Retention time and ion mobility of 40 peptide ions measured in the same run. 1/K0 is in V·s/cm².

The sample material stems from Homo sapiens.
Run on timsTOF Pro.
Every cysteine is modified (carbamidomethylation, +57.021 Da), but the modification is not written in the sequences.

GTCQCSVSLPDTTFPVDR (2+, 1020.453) RT 63.4 min; 1/K0 = 1.157
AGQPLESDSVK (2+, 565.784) RT 24.5 min; 1/K0 = 0.891
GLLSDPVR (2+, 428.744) RT 42.1 min; 1/K0 = 0.783
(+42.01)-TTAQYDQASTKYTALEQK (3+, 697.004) RT 37.9 min; 1/K0 = 0.947
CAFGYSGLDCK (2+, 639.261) RT 44.2 min; 1/K0 = 0.935
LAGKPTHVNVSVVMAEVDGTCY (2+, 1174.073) RT 66.0 min; 1/K0 = 1.274
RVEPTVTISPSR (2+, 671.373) RT 32.1 min; 1/K0 = 0.962
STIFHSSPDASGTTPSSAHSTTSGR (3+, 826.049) RT 28.1 min; 1/K0 = 0.957
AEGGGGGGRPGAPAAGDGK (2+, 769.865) RT 13.1 min; 1/K0 = 0.971
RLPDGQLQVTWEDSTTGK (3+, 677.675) RT 53.6 min; 1/K0 = 0.855
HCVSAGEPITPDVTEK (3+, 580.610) RT 35.9 min; 1/K0 = 0.850
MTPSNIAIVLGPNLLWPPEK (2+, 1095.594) RT 102.2 min; 1/K0 = 1.213
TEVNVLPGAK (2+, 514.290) RT 37.8 min; 1/K0 = 0.836
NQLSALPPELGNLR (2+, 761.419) RT 68.4 min; 1/K0 = 1.017
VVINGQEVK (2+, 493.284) RT 28.9 min; 1/K0 = 0.832
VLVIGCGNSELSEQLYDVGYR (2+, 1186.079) RT 80.0 min; 1/K0 = 1.253
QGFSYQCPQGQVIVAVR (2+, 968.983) RT 60.2 min; 1/K0 = 1.113
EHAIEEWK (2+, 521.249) RT 25.2 min; 1/K0 = 0.848
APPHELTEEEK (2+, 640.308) RT 20.0 min; 1/K0 = 0.936
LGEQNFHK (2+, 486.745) RT 17.4 min; 1/K0 = 0.844
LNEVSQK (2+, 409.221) RT 3.6 min; 1/K0 = 0.756
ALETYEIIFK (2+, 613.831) RT 71.0 min; 1/K0 = 0.935
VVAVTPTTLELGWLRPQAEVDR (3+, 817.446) RT 84.0 min; 1/K0 = 1.009
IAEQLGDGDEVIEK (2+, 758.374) RT 46.0 min; 1/K0 = 1.047
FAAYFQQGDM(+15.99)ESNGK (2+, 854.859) RT 41.9 min; 1/K0 = 1.046
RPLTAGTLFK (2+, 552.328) RT 38.9 min; 1/K0 = 0.893
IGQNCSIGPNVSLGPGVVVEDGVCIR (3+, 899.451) RT 79.9 min; 1/K0 = 0.993
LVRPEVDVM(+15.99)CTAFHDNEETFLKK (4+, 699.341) RT 54.8 min; 1/K0 = 0.940
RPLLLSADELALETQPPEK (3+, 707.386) RT 69.0 min; 1/K0 = 0.984
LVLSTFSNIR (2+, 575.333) RT 60.8 min; 1/K0 = 0.919
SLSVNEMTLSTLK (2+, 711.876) RT 63.7 min; 1/K0 = 0.976
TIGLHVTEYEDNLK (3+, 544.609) RT 51.1 min; 1/K0 = 0.834
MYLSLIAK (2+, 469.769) RT 59.9 min; 1/K0 = 0.837
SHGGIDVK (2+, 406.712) RT 1.8 min; 1/K0 = 0.774
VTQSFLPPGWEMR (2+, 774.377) RT 73.0 min; 1/K0 = 1.019
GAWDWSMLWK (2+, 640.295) RT 93.3 min; 1/K0 = 0.920
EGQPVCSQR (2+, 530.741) RT 9.2 min; 1/K0 = 0.830
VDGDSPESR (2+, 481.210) RT 5.8 min; 1/K0 = 0.788
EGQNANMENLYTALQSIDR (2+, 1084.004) RT 84.3 min; 1/K0 = 1.219
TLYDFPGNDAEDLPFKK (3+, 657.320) RT 67.6 min; 1/K0 = 0.902